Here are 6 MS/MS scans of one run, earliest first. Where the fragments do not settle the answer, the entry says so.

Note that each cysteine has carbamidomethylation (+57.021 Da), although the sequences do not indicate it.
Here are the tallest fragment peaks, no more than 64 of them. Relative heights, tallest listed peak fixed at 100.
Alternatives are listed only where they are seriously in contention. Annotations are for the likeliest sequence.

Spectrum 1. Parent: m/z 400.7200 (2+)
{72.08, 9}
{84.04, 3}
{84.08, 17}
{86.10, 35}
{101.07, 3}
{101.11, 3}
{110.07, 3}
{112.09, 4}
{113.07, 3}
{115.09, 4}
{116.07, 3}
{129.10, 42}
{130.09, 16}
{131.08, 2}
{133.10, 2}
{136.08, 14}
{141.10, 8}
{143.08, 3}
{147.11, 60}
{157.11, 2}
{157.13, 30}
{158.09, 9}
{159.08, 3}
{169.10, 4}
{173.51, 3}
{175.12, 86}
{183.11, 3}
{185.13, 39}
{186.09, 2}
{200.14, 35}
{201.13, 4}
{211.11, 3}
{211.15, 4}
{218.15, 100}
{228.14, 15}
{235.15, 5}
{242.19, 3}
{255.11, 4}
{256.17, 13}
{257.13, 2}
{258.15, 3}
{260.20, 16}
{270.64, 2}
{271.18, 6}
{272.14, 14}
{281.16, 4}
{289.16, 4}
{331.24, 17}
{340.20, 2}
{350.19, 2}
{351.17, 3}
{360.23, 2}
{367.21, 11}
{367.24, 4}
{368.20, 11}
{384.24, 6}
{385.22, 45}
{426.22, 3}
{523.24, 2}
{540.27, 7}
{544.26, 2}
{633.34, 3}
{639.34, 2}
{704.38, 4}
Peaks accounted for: none
Candidates: unassigned

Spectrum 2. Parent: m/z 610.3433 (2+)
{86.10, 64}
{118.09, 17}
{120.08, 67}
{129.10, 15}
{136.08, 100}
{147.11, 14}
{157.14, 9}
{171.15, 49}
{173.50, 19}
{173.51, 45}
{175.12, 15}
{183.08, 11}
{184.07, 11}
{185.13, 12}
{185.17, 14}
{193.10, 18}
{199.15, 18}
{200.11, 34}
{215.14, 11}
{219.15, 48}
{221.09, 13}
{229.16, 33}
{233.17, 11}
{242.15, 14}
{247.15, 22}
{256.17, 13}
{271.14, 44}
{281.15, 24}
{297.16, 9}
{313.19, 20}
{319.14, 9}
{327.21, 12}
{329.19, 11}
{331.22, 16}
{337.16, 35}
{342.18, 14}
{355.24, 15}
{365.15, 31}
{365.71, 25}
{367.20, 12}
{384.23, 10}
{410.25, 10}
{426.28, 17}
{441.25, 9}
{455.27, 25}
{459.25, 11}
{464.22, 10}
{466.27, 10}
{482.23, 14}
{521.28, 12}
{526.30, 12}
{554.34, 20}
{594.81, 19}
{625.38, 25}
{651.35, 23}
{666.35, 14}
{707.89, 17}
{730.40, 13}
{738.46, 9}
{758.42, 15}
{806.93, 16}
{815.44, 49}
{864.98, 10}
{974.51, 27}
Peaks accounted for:
136.08  immonium Y
86.10  immonium L/I
271.14  b3
200.11  b2
365.15  int. GSGY
455.27  b5
625.38  b7
281.15  y2
313.19  int. QAL
554.34  b6
118.09  y1
355.24  int. ALAV
482.23  y5
242.15  int. AVA
666.35  y7
256.17  int. ALA
367.20  b4-NH3
183.08  b2-NH3
329.19  int. AIGS
384.23  b4
464.22  y5-H2O
738.46  b8
Candidates:
1. AQALAVAIGSGYV (prob. 99%)

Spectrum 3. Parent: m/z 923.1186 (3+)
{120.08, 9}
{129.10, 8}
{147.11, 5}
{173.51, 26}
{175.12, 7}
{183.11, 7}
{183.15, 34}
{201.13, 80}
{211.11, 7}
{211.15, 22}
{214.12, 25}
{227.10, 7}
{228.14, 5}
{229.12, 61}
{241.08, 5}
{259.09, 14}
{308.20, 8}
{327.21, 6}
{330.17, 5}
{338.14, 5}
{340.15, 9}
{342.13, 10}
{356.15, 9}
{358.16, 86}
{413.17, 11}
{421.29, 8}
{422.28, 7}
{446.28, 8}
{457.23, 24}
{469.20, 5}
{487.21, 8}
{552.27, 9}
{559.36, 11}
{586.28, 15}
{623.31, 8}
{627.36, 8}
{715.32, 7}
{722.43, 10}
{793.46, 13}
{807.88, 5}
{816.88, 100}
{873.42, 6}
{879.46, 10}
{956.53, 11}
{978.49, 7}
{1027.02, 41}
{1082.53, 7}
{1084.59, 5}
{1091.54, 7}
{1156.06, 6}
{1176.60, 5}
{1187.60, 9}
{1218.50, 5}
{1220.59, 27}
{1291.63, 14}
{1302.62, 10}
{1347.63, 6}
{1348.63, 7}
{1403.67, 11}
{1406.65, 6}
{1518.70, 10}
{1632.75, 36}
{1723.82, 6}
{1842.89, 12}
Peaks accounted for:
816.88  y14^2
358.16  b3
201.13  a2
229.12  b2
1027.02  y18^2
1632.75  y14
183.15  int. PI-CO
1220.59  y10
457.23  b4
211.15  int. PI
586.28  b5
259.09  int. EE
1291.63  y11
1842.89  y16
413.17  int. PEDA
879.46  y7
342.13  int. PED
340.15  b3-H2O
120.08  immonium F
552.27  int. PLPED
356.15  int. EEP
421.29  int. PIPL
623.31  int. PLPEDA
308.20  int. PIP
129.10  y1-H2O
487.21  int. EVEE
1091.54  y19^2
1082.53  y19-H2O^2
422.28  y3
978.49  y17^2
715.32  b6
211.11  b2-H2O
227.10  int. EP
873.42  y15^2
1156.06  y20^2
1406.65  y12
147.11  y1
330.17  a3
241.08  int. EE-H2O
338.14  int. EEP-H2O
807.88  y14-H2O^2
Candidates:
1. DIEVEEPIPLPEDAPEDAEQEFKK (prob. 99%)

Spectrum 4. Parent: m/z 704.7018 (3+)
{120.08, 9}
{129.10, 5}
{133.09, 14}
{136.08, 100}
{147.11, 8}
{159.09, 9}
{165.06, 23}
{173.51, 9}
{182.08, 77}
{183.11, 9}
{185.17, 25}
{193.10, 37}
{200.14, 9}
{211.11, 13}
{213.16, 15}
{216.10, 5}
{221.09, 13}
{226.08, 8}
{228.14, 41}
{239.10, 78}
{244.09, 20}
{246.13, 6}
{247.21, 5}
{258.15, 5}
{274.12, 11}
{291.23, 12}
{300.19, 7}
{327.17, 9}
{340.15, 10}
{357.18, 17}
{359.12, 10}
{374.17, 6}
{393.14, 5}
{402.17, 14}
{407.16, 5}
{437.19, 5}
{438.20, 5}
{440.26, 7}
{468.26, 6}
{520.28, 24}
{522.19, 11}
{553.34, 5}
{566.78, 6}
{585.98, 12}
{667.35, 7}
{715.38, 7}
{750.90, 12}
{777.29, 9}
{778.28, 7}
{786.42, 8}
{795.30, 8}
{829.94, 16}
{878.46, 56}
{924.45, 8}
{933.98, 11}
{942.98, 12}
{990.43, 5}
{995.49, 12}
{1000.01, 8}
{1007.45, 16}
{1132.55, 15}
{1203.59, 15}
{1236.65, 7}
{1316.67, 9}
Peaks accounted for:
878.46  y16^2
228.14  b2
520.28  y4
357.18  b3
829.94  y15^2
1132.55  y9
1203.59  y10
211.11  b2-NH3
585.98  y16^3
750.90  y13^2
942.98  y17^2
995.49  y8
933.98  y17-H2O^2
340.15  b3-NH3
200.14  a2
1316.67  y11
327.17  int. PSAA
120.08  immonium F
786.42  y14^2
1000.01  y18^2
147.11  y1
924.45  y7
440.26  int. PSAAL
715.38  y12^2
667.35  y5
566.78  y9^2
374.17  int. PFE
258.15  y2-H2O
129.10  y1-H2O
553.34  int. PSAALL
Candidates:
1. INEPSAALLAHAEQFPFEK (prob. 99%)

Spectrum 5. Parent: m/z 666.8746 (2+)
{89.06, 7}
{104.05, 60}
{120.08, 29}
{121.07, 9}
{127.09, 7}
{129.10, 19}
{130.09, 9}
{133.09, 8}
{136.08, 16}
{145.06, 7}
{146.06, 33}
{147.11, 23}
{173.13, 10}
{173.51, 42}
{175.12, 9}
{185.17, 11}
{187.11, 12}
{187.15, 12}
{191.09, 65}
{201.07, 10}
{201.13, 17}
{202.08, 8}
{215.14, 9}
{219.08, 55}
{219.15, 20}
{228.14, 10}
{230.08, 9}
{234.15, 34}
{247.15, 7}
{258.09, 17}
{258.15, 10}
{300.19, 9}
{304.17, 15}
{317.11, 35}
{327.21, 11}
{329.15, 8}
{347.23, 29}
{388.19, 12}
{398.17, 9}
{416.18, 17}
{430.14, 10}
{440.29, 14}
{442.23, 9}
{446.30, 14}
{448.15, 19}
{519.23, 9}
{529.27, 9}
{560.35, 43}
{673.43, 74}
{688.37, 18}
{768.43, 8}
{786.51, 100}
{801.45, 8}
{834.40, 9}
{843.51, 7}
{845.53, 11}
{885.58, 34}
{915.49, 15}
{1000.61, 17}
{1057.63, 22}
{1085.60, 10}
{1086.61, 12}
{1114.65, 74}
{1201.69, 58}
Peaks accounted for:
786.51  y7
1114.65  y11
673.43  y6
191.09  a2
104.05  immonium M
1201.69  y12
219.08  b2
560.35  y5
317.11  int. SGGD
885.58  y8
234.15  y2
347.23  y3
147.11  y1
1057.63  y10
448.15  b5
129.10  y1-H2O
201.13  int. LS
258.09  b3-H2O
1000.61  y9
440.29  int. VLLN
446.30  y4
327.21  int. LNV
430.14  b5-H2O
173.13  int. LS-CO
228.14  int. LN
201.07  b2-H2O
300.19  int. VLS
230.08  int. GGD
130.09  y1-NH3
202.08  int. SGG
329.15  int. GGDV
145.06  int. SG
Candidates:
1. MSGGDVLLNVLSK (prob. 90%)

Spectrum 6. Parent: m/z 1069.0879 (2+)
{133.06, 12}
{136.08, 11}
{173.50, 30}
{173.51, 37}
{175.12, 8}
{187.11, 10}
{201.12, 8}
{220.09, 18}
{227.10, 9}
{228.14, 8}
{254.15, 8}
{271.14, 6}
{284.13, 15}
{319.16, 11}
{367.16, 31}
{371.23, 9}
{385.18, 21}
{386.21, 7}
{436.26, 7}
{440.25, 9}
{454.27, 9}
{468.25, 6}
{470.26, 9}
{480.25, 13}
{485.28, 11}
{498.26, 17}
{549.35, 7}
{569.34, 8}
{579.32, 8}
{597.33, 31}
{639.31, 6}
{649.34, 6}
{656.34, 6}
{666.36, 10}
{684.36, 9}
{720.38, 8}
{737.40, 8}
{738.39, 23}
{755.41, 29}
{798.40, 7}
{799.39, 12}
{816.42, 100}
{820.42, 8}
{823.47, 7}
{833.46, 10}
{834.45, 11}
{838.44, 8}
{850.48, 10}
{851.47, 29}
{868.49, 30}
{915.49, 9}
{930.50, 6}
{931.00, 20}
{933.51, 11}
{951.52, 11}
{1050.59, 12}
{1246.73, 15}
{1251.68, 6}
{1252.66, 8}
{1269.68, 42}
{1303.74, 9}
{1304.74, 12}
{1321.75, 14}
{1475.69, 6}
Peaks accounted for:
816.42  y8
1269.68  y13
597.33  int. PEGTIV
868.49  b9
755.41  b8
851.47  b9-NH3
738.39  b8-NH3
385.18  int. PEGT
220.09  y2
498.26  int. PEGTI
284.13  int. PEG
1321.75  b14
799.39  y8-NH3
1304.74  b14-NH3
133.06  y1
485.28  b5
319.16  y3
850.48  b9-H2O
187.11  int. SV
227.10  int. PE
1303.74  b14-H2O
454.27  int. PLGSV
371.23  int. GTIV
915.49  y9
254.15  b3-H2O
201.12  int. SL
228.14  int. LN
1252.66  y13-NH3
737.40  b8-H2O
798.40  y8-H2O
386.21  b4
468.25  b5-NH3
656.34  b7
639.31  b7-NH3
1251.68  y13-H2O
271.14  int. NVG
Candidates:
1. ASLNVGNVLPLGSVPEGTIVSN (prob. 90%)

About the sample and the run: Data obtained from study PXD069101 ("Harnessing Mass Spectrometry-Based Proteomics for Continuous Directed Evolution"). The sample was sourced from Saccharomyces cerevisiae. Recorded for this sample: method: nano C18 LC, Orbitrap Fusion DDA, label-free. The digestion used trypsin. The experiment used HCD for fragmentation.